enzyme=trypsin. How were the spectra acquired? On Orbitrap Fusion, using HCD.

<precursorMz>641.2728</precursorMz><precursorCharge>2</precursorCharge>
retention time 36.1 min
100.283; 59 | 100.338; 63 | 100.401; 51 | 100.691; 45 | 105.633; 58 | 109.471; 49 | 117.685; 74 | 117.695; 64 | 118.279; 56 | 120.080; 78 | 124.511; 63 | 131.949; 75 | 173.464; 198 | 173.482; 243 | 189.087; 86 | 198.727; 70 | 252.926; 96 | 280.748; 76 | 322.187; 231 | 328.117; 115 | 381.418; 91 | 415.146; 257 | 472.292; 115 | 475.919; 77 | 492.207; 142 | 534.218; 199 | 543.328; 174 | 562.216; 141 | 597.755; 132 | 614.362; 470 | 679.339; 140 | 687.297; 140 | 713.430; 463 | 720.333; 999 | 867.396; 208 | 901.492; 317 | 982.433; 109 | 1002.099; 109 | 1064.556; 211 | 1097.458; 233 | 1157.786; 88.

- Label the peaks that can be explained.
  120.080,imm(F)
322.187,y2
415.146,b4
534.218,a5
562.216,b5
597.755,y10(2+)
720.333,y6
867.396,y7
982.433,y8
1097.458,y9

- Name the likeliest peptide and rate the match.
  SPDDFPEGDFR
Assignment confidence: 99%

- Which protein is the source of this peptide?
  Aldose reductase YakC (yak3, B6JUU4), residues 221 to 231.

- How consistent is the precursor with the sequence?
  Against the calculated m/z of 641.2727, the error is +0.1 ppm.